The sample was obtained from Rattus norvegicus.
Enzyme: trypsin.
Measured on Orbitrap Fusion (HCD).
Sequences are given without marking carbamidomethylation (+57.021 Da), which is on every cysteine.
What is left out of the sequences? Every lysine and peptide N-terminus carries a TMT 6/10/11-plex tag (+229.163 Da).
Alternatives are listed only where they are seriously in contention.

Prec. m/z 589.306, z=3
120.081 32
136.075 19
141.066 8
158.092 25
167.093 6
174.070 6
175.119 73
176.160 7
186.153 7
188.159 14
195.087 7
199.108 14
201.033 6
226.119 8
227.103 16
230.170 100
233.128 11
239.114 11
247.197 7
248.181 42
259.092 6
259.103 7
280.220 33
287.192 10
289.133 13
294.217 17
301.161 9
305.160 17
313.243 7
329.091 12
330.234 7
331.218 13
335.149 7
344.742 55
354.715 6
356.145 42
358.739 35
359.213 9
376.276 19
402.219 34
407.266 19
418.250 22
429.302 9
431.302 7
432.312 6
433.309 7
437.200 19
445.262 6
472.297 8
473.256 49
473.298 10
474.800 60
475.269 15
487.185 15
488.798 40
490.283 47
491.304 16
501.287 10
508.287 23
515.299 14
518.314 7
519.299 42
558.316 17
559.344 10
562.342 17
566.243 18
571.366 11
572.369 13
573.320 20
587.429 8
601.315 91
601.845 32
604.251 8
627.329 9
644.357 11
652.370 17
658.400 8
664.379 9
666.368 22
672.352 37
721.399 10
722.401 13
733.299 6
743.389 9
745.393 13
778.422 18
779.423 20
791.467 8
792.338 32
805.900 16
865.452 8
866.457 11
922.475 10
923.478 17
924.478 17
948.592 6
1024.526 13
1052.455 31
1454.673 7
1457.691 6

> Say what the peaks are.
intact tag (230.170) | b4 (601.315) | y1 (175.119) | b3 (473.256) | y4-H2O (490.283) | b5 (672.352) | b2 (402.219) | imm F (120.081) | y1-NH3 (158.092) | y4 (508.287) | a4 (573.320) | y8 (778.422) | y2-NH3 (305.160) | a5 (644.357) | y7 (721.399) | b1 (287.192) | y10 (922.475) | b6 (743.389) | y6 (664.379) | y9 (865.452) | GSGG internal (259.103) | a3 (445.262)

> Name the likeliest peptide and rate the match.
GDAQAATGSGGGVSVFR - 0.99

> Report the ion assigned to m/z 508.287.
The ion observed at m/z 508.287 is y4. It represents the last 4 residues (SVFR), charge 1+.